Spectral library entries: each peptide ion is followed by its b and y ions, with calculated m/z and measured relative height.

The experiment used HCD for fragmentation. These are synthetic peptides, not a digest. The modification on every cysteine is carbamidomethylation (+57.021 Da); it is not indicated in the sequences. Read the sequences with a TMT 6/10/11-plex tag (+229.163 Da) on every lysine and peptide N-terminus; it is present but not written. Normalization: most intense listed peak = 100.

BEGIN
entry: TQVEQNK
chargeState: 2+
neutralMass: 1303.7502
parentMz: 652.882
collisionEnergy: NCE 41
Ion m/z|Int.|Annotation
331.218|47|b1
376.276|48|y1
459.276|100|b2
490.319|53|y2
558.345|49|b3
618.377|51|y3
687.387|73|b4
747.420|67|y4
815.446|22|b5
846.488|43|y5
929.489|21|b6
END

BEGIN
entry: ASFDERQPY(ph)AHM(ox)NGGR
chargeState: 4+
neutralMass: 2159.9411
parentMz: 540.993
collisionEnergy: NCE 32
Ion m/z|Int.|Annotation
175.119|3|y1
275.624|2|y5^2
289.162|6|y3
301.207|2|b1
344.153|6|y6^2
379.672|1|y7^2
388.239|3|b2
403.205|23|y4
461.531|5|y11^3
468.243|9|b6^2
501.187|1|y8^2
504.545|70|y12^3
532.272|17|b7^2
535.308|4|b3
537.910|18|b11^3
549.713|13|y9^2
550.240|19|y5
586.922|3|b12^3
624.936|3|b13^3
650.335|100|b4
662.950|1|b15^3
687.299|2|y6
702.313|7|b9^2
737.832|13|b10^2
779.377|3|b5
806.361|6|b11^2
END

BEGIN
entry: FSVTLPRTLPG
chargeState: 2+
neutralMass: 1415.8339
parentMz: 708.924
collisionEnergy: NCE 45
Ion m/z|Int.|Annotation
173.092|86|y2
286.176|4|y3
377.239|44|b1
464.271|56|b2
515.816|15|b7^2
543.325|3|y5
563.339|48|b3
566.340|3|b8^2
640.378|30|y6
664.387|100|b4
753.462|9|y7
777.471|39|b5
854.509|9|y8
874.524|5|b6
953.578|5|y9
1040.610|12|y10
END

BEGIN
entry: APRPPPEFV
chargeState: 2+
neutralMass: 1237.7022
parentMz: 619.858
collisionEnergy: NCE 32
Ion m/z|Int.|Annotation
118.086|5|y1
265.155|36|y2
301.207|85|b1
326.211|4|b4^2
374.737|10|b5^2
423.263|7|b6^2
487.785|100|b7^2
491.250|8|y4
554.361|43|b3
561.319|56|b8^2
588.303|30|y5
651.414|3|b4
685.356|56|y6
938.509|62|y8
974.562|15|b7
END

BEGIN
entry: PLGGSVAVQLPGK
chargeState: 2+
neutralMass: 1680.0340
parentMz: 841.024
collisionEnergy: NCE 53
Ion m/z|Int.|Annotation
327.223|11|b1
376.276|29|y1
433.297|17|y2
440.307|38|b2
497.328|36|b3
530.350|42|y3
554.350|49|b4
641.382|100|b5
740.450|42|b6
811.488|34|b7
910.556|6|b8
END

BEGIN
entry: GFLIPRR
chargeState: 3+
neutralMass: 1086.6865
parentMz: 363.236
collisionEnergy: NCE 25
Ion m/z|Int.|Annotation
175.119|30|y1
214.640|27|y3^2
271.182|5|y4^2
287.192|3|b1
327.724|1|y5^2
331.220|1|y2
401.258|2|y6^2
428.273|57|y3
434.260|52|b2
457.295|11|b6^2
541.357|2|y4
547.344|100|b3
654.441|1|y5
660.428|14|b4
END

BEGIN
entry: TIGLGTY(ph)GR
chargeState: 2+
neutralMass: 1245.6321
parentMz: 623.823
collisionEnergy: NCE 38
Ion m/z|Int.|Annotation
175.119|49|y1
232.140|12|y2
331.218|100|b1
444.302|45|b2
475.170|8|y3
501.323|54|b3
576.218|9|y4
614.407|47|b4
633.239|55|y5
671.429|42|b5
746.323|19|y6
772.477|30|b6
803.345|69|y7
916.429|45|y8
1015.506|9|b7
END

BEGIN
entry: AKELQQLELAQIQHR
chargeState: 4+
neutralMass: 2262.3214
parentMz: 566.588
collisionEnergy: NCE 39
Ion m/z|Int.|Annotation
175.119|22|y1
301.207|2|b1
312.178|11|y2
329.736|7|b2^2
332.186|3|y8^3
376.712|2|y6^2
394.258|51|b3^2
440.236|16|y3
450.800|62|b4^2
514.829|91|b5^2
553.320|23|y4
554.317|6|y9^2
578.858|100|b6^2
635.400|28|b7^2
658.465|1|b2
681.379|23|y5
682.376|8|y11^2
699.922|43|b8^2
752.416|32|y6
756.464|7|b9^2
787.508|3|b3
791.982|2|b10^2
865.500|19|y7
900.592|4|b4
994.543|12|y8
1028.651|6|b5
1107.627|3|y9
1156.709|1|b6
END

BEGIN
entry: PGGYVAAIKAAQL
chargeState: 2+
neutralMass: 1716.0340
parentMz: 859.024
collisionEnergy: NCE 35
Ion m/z|Int.|Annotation
384.244|19|b2
441.266|25|b3
604.329|56|b4
658.411|94|b9^2
693.929|75|b10^2
703.398|44|b5
729.448|100|b11^2
759.493|50|y5
774.435|50|b6
793.477|94|b12^2
845.472|62|b7
872.577|19|y6
943.614|31|y7
958.556|50|b8
1014.651|38|y8
1113.719|19|y9
END